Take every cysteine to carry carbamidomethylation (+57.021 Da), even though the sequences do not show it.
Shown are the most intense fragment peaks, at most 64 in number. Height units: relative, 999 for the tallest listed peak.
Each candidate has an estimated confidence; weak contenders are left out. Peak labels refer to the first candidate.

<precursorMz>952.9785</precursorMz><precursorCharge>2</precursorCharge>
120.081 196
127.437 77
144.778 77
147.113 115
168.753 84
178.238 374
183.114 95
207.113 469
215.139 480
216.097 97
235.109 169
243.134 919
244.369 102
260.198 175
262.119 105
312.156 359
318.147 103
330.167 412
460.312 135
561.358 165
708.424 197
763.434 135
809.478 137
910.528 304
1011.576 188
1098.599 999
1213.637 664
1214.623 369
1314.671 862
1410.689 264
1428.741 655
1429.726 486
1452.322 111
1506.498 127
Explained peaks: 120.08 is imm F; 147.11 is y1; 207.11 is internal SF-CO; 215.14 is a2; 216.10 is internal NT; 235.11 is internal SF; 243.13 is b2; 260.20 is y2; 262.12 is internal FN; 312.16 is b3-H2O; 330.17 is b3; 460.31 is y4; 561.36 is y5; 708.42 is y6; 809.48 is y7; 910.53 is y8; 1011.58 is y9; 1098.60 is y10; 1213.64 is y11; 1314.67 is y12; 1410.69 is y13-H2O; 1428.74 is y13
Proposed peptide: LESFNTDSTTTFTSLLK
Match confidence: 0.99
Could also be: nothing close
Elemental formula: C84H133N19O31 | Calculated monoisotopic mass: 1903.9415 Da | Mass error: +0.5 ppm | Explained intensity: 79% | Bonds covered: 14 of 16 | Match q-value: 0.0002 | Protein match: GDP-D-glucose phosphorylase 1 (LOC113500143, A0A7E5W818) | Location: 4-20 | Species: Trichoplusia ni | Residues whose order the peaks leave open: L1-E2, S14-L15

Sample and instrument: Species in the dataset: Spodoptera frugiperda and Trichoplusia ni. Experimental condition: strain: High Five; material: cells; extract: tryptic peptides, high pH reversed-phase prefractionated; method: MaxQuant Andromeda peak list, HCD FTMS. Cleavage enzyme: trypsin. Where isotope peaks gave a fragment's charge, it was converted to its singly charged m/z.